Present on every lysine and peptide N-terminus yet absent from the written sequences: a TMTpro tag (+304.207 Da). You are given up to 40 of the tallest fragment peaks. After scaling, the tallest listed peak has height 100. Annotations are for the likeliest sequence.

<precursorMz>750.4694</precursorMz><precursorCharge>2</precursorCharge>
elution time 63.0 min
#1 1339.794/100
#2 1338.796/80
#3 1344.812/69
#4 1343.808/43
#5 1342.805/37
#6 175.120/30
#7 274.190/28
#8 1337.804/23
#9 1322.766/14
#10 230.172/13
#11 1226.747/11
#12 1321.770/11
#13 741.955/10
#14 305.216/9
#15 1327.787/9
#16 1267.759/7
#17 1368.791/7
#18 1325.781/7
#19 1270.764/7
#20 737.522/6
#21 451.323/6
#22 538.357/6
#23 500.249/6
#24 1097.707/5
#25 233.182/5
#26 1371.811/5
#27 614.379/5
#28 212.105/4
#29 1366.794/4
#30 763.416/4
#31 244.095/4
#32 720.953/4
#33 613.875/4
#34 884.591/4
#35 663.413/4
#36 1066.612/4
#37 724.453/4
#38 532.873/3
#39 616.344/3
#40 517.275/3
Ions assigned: 175.12 y1; 274.19 y2; 1226.75 b5; 741.96 precursor-NH3++; 305.22 whole tag; 737.52 b1; 500.25 y4-NH3; 1097.71 b4; 614.38 b5++ M+1; 763.42 y6; 613.88 b5++; 884.59 b2; 663.41 b6++; 616.34 y5; 517.28 y4
Sequence: KFVNEVR (confidence 0.99)
Mods: only the fixed ones | Formula: C56[13C]14H116N14[15N]4O17 | Matched intensity: 22% | Bonds covered: 6 of 6 | Stretches of unproven order: none

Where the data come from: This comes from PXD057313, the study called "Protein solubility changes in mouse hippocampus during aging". The sample derives from Mus musculus. Sample details: run type: fraction series; material: hippocampus; fraction: 13. The peptides result from digestion with trypsin. Spectra from Orbitrap Exploris 480, fragmentation method HCD.